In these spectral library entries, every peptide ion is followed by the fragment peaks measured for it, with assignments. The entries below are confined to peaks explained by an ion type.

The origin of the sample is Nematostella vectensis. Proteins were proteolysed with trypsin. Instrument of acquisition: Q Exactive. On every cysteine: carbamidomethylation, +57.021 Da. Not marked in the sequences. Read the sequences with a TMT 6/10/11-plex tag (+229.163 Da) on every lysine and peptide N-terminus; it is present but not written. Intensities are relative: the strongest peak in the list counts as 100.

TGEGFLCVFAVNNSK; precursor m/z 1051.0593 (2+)
120.080;6 [imm. F] 133.042;2 [imm. C(cam)] 230.169;100 [cleaved tag] 260.105;2 [internal-CV]
303.221;7 [a1] 318.180;2 [internal-GFL] 331.216;16 [b1] 376.274;26 [y1]
388.238;7 [b2] 445.296;1 [y2-18] 463.305;17 [y2] 478.211;2 [internal-GFLC]
489.285;7 [a3] 517.279;25 [b3] 560.321;2 [y3-17] 574.300;14 [b4]
577.348;16 [y3] 674.365;5 [y4-17] 691.389;31 [y4] 693.373;17 [a5]
721.367;24 [b5] 773.432;2 [y5-17] 790.458;14 [y5] 806.456;5 [a6]
834.452;14 [b6] 844.468;2 [y6-17] 861.496;15 [y6] 966.488;7 [a7]
991.537;3 [y7-17] 994.484;23 [b7] 1008.562;16 [y7] 1042.551;15 [prec-17(2+)]
1065.552;4 [a8] 1093.549;12 [b8] 1107.631;6 [y8] 1212.619;2 [a9]
1240.618;12 [b9] 1250.633;2 [y9-17] 1267.659;7 [y9] 1283.661;1 [a10]
1311.656;10 [b10] 1363.715;2 [y10-17] 1380.746;3 [y10] 1410.720;4 [b11]
1524.755;3 [b12] 1527.807;2 [y11] 1584.828;2 [y12] 1638.804;1 [b13]
1770.890;1 [y14]
Conf.: high, 99%

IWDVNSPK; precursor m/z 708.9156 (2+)
230.169;100 [cleaved tag] 315.258;24 [a1] 343.253;27 [b1] 376.274;22 [y1]
473.327;28 [y2] 529.331;3 [b2] 560.359;6 [y3] 644.357;21 [b3]
674.397;7 [y4] 743.424;4 [b4] 773.468;7 [y5] 857.466;4 [b5]
888.493;4 [y6] 944.504;4 [b6] 1074.579;4 [y7]
Conf.: high, 99%